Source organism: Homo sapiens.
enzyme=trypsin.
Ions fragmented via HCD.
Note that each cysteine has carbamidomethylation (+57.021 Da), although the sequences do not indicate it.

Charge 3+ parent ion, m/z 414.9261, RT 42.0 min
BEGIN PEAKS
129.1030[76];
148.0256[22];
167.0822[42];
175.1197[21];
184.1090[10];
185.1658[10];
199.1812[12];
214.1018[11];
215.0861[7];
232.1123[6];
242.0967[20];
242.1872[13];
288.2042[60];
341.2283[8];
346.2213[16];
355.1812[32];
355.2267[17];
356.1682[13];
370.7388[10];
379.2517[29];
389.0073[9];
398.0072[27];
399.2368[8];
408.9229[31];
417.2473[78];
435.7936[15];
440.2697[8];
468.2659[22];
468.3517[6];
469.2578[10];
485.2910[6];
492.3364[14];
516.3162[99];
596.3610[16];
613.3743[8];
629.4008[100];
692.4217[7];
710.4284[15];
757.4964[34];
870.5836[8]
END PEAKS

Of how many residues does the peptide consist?
Length: 10 residues.

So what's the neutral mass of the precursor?
(m/z − 1.00728) × 3 = 1241.756 Da.

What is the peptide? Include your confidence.
QMLLKLVELR
Posterior probability: 0.99

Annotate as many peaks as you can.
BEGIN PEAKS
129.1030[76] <none>;
148.0256[22] <none>;
167.0822[42] <none>;
175.1197[21] <y1>;
184.1090[10] <none>;
185.1658[10] <none>;
199.1812[12] <none>;
214.1018[11] <none>;
215.0861[7] <none>;
232.1123[6] <a2>;
242.0967[20] <b2-H2O>;
242.1872[13] <internal LK>;
288.2042[60] <y2>;
341.2283[8] <none>;
346.2213[16] <none>;
355.1812[32] <b3-H2O>;
355.2267[17] <b6-H2O^2+>;
356.1682[13] <b3-NH3>;
370.7388[10] <y6-NH3^2+>;
379.2517[29] <y6^2+>;
389.0073[9] <none>;
398.0072[27] <none>;
399.2368[8] <y3-H2O>;
408.9229[31] <prec-H2O^3+>;
417.2473[78] <y3>;
435.7936[15] <y7^2+>;
440.2697[8] <none>;
468.2659[22] <b4-H2O>;
468.3517[6] <none>;
469.2578[10] <none>;
485.2910[6] <none>;
492.3364[14] <y8^2+>;
516.3162[99] <y4>;
596.3610[16] <b5-H2O>;
613.3743[8] <none>;
629.4008[100] <y5>;
692.4217[7] <none>;
710.4284[15] <b6-NH3>;
757.4964[34] <y6>;
870.5836[8] <y7>
END PEAKS

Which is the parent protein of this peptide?
Polyadenylate-binding protein-interacting protein 1 (PAIP1, Q9H074), residues 364 to 373.

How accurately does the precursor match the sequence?
m/z (calc) = 414.9249; error = +2.8 ppm.